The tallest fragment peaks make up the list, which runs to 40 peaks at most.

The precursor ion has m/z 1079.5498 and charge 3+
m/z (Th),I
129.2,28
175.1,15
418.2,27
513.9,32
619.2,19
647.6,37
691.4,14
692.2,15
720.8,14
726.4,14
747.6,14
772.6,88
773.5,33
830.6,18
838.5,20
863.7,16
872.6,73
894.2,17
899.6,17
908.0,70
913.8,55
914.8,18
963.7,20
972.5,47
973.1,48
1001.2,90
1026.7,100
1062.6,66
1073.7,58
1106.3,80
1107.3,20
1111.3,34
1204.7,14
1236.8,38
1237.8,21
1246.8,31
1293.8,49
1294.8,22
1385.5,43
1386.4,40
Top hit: HRTLENSPISSCDTSDAEGPLPVNSAAVLKK, probability 90%
Elemental formula: C136H226N40O49S; Theoretical neutral mass: 3235.6143 Da; Matched intensity: 60%; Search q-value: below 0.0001; From protein: Actin filament-associated protein 1 (Afap1, Q80YS6); Protein positions: 674-704; Species: Mus musculus; Measured neutral mass: 3235.628 Da; Residues the ladder does not order: H1-S7, P8-D13, T14-D16, P20-L21, P22-V23, N24-A26, A27-K31
Peaks accounted for:
- y8+, 830.6
- y10+, 1026.7
- y10++, 513.9
- y12+, 1236.8
- y13+, 1293.8
- y13++, 647.6
- y15++, 747.6
- b7+, 838.5
- b13++, 720.8
- b16++, 872.6
- b17++, 908.0
- b18++, 972.5
- b19++, 1001.2
- b21++, 1106.3
- b26+++, 894.2
- y1-H2O+, 129.2
- b16-H2O++, 863.7
- b18-H2O++, 963.7
- y12++ or b5-H2O+, 619.2
- prec-H2O+++, 1073.7
- y12+ isotope, 1237.8
- y13+ isotope, 1294.8

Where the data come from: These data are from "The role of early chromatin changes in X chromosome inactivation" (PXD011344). In terms of species, the sample is from Mus musculus. Experimental condition: strain: TX1072 female embryonic stem cell line or derived clone; material: embryonic stem cell nuclear extract; extract: anti-FLAG immunoprecipitation, on-bead digest. The peptides come from proteins digested with trypsin. Run on Orbitrap Fusion, fragmented with HCD. Fragment masses are of low resolution, good to about 0.5 m/z.